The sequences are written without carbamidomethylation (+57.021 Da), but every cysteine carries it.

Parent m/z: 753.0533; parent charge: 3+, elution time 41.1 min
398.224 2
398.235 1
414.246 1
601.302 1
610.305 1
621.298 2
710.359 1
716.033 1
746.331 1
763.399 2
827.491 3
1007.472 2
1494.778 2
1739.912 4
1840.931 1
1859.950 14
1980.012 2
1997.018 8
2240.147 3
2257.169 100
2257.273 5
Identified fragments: y7+ = 763.399, y9+ +ED = 1007.472, y17+ = 1859.950, y18+ +H = 1997.018, b3+ +LFH = 398.224, b13+ = 1494.778, y18-NH3+ = 1980.012, p+ = 2257.169
Assignment: LFHPEQLISGKEDAANNFAR [fairly confident, 90%]
Formula: C100H153N29O31
Backbone bonds with an ion: 4 of 19
Precursor neutral mass: 2256.138 Da
Specificity: one end was not made by the enzyme
Residues the ladder does not order: L1-F2, P4-K11, E12-D13, A14-R20

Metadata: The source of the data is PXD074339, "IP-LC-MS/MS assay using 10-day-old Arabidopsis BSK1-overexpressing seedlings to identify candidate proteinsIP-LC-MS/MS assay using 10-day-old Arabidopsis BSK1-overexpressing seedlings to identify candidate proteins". Sample: Arabidopsis thaliana. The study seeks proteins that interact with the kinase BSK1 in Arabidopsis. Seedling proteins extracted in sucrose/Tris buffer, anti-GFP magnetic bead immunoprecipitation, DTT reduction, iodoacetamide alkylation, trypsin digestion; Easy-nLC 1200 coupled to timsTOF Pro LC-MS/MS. Conditions of this sample: material: seedlings; time: 10 days; extract: anti-GFP immunoprecipitation. Protease for the digest: trypsin. Instrument used: timsTOF Pro. Fragmentation used: CID.